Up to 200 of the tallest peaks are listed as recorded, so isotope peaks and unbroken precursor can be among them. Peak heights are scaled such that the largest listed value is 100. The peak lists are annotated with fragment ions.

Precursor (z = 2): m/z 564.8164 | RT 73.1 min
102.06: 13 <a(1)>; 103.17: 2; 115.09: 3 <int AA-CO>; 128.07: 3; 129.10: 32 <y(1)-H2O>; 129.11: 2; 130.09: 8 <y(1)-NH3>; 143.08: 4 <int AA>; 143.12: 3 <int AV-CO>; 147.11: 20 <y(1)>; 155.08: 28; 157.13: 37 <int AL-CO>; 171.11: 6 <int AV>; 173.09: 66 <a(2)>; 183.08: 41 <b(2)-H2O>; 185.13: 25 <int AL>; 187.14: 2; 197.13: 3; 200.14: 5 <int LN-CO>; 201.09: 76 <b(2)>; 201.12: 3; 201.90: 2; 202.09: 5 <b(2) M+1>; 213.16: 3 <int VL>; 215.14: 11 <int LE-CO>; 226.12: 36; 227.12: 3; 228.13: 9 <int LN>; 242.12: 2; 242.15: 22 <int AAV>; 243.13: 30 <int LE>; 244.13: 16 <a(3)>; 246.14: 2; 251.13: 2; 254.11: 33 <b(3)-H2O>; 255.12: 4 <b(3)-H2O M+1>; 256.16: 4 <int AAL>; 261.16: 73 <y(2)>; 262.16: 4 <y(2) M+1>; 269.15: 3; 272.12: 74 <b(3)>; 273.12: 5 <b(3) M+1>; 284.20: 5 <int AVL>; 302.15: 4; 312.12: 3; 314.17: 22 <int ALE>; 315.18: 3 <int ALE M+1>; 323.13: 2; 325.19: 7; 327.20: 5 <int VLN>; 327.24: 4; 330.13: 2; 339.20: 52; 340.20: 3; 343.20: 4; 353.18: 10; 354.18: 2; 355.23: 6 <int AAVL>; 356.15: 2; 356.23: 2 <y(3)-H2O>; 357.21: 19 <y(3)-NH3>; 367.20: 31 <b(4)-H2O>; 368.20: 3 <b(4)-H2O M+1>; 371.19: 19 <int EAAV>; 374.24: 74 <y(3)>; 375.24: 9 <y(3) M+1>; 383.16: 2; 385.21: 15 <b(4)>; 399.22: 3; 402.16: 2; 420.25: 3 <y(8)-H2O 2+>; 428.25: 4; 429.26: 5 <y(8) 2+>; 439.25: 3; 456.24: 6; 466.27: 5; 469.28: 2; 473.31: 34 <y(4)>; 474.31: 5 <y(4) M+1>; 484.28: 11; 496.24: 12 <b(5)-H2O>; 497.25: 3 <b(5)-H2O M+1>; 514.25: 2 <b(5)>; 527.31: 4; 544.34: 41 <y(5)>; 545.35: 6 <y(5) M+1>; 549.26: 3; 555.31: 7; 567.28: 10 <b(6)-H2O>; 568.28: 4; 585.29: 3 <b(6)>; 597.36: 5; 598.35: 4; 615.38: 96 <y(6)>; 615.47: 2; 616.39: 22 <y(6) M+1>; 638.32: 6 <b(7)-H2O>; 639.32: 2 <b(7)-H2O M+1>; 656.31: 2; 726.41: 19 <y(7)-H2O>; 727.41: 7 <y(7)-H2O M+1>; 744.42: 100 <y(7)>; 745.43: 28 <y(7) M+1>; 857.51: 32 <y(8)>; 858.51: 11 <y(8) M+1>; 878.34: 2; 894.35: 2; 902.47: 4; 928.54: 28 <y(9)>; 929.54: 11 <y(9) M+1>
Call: EAALEAAVLNK - 99%
Mods: none
Theoretical neutral mass: 1127.6186 Da
Matched intensity: 83%
Bonds covered: 9 of 10
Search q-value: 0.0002
Protein match: Constitutive coactivator of PPAR-gamma-like protein 1 (FAM120A, Q9NZB2)
Residues: 1106-1116
Order not shown by the fragments: E1-A2

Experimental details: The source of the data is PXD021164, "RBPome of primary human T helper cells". Sample from Homo sapiens. The sample: material: induced regulatory CD4+ T cells; treatment: UV crosslinking; extract: oligo-dT RNA interactome capture eluate, RNase treated. Proteins were proteolysed with trypsin. Fragment spectra were generated by HCD and measured on Q Exactive HF.